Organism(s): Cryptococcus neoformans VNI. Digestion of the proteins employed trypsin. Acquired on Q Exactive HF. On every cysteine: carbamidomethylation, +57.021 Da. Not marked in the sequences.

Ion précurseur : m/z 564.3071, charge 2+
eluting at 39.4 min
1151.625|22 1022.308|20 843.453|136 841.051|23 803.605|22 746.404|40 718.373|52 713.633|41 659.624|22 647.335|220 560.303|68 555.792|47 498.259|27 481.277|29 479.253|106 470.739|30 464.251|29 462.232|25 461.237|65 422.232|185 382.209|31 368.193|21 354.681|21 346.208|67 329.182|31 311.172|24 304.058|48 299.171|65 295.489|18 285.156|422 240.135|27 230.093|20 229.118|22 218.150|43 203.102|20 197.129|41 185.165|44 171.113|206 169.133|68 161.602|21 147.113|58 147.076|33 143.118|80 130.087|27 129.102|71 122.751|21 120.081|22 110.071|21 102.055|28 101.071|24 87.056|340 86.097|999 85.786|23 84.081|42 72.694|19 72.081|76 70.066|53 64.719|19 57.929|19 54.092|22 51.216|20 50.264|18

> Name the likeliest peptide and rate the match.
* IGNPVSVDQAK	near certain, 99%

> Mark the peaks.
- P immonium, 70.066
- V immonium, 72.081
- K-NH3 immonium, 84.081
- L/I immonium, 86.097
- N immonium, 87.056
- Q immonium, 101.071
- y1-H2O, 129.102
- y1-NH3, 130.087
- a2, 143.118
- y1, 147.113
- internal PV-CO, 169.133
- b2, 171.113
- internal PV, 197.129
- y2, 218.150
- b3, 285.156
- internal NPV, 311.172
- y3-NH3, 329.182
- y3, 346.208
- internal GNPV, 368.193
- b4, 382.209
- y8 2+, 422.232
- y4, 461.237
- b5-NH3, 464.251
- y9-NH3 2+, 470.739
- y9 2+, 479.253
- b5, 481.277
- internal PVSVD, 498.259
- prec-NH3 2+, 555.792
- y5, 560.303
- y6, 647.335
- y7, 746.404
- y8, 843.453

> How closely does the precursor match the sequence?
We calculate m/z 564.3064, so the error is +1.2 ppm.

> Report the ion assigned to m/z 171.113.
That peak, m/z 171.113, is b2: the first 2 residues (IG), charge 1+.